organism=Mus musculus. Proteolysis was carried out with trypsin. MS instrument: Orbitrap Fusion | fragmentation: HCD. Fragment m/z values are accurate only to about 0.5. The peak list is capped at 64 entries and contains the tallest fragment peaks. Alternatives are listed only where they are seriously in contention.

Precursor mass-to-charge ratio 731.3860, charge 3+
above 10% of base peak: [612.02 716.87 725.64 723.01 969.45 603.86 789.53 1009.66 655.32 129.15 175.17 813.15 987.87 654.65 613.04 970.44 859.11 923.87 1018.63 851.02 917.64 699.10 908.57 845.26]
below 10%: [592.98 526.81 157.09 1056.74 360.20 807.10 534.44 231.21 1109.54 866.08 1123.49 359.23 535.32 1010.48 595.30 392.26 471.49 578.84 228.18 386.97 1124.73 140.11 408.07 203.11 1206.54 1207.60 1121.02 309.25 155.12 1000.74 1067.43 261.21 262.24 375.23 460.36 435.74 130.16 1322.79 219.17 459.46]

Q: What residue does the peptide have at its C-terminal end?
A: Arginine, symbol R.

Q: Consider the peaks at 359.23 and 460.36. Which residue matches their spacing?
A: That is a gap of 101.13, so it matches threonine (T) (residue mass 101.05).

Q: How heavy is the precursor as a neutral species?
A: The neutral mass is 2191.136 Da, from (m/z − 1.00728) × 3.

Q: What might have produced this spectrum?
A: TEEVRASPVPGPGTPTRTPSR
Estimated confidence: 0.99
Next best: none found

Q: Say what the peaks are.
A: 157.09 (y1-H2O), 175.17 (y1), 203.11 (a2), 231.21 (b2), 359.23 (y3), 360.20 (b3), 460.36 (y4), 612.02 (y18(3+) or b18(3+)), 654.65 (y19(3+)), 725.64 (p-H2O(3+)), 789.53 (y16(2+)), 917.64 (b18(2+)), 969.45 (b9), 970.44 (b9 M+1), 1009.66 (b20(2+)), 1109.54 (y11-NH3), 1123.49 (b11), 1322.79 (y13)

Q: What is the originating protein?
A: TBC1 domain family member 10B (Tbc1d10b, Q8BHL3), residues 123 to 143.

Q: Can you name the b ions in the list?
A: b2, b3, b9, b11, b18 and b20.